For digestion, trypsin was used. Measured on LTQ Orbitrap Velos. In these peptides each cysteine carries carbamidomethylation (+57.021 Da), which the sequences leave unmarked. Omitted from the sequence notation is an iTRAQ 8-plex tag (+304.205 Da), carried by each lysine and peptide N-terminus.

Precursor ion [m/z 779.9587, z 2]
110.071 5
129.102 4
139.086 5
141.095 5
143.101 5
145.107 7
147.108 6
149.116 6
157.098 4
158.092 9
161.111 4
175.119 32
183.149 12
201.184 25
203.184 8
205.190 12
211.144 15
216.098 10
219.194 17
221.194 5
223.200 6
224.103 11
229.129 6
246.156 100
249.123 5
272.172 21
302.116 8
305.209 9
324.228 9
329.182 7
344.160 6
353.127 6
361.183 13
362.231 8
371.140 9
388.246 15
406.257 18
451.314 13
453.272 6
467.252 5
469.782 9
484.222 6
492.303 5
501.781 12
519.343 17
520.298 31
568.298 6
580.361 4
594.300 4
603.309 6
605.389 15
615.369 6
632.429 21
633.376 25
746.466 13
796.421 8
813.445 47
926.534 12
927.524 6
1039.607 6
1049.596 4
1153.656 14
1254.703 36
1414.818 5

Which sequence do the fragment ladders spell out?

For the precursor at m/z 779.9587 in charge state 2+, the neutral mass is 1557.903 Da.

y series, C-terminal end first, starting from the mass of water plus a proton (19.018):
y1 175.119: +156.101 = R
y2 246.156: +71.037 = A
y3 361.183: +115.027 = D
y5 603.309: +242.126 = possibly E + L/I (order not shown)
y7 813.445: +210.136 = possibly L/I + P (order not shown)
y8 926.534: +113.089 = L/I
y9 1039.607: +113.073 = L/I
y10 1153.656: +114.049 = N
Taking the last y ion from MH+ leaves 405.25 = T with the terminal +304.21

We read the b series from the N-terminus, starting from a proton (1.007):
b1 406.257: +405.250 = T with the terminal +304.21
b2 520.298: +114.041 = N
b3 633.376: +113.078 = L/I
b4 746.466: +113.090 = L/I

Partial sequence: TNLL[210.136 Da][242.126 Da]DAR. Any L could be I.

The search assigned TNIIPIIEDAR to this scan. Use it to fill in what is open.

210.136 = PI (calculated 210.137)
242.126 = IE (calculated 242.127)
Total: 1557.903 Da calculated, 1557.903 Da from the precursor.

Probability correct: 99%
Matched peaks:
y2 246.156
y7 813.445
y1 175.119
b2 520.298
b3 633.376
b1 406.257
a3 605.389
internal IP 211.144
y10 1153.656
b4 746.466
y3 361.183
internal IP-CO 183.149
y8 926.534
internal IIP 324.228
y1-NH3 158.092
y7-NH3 796.421
y5 603.309
y2-NH3 229.129
y9 1039.607
internal PIIE 453.272
y3-NH3 344.160
internal PIIED 568.298
b3-H2O 615.369
a2 492.303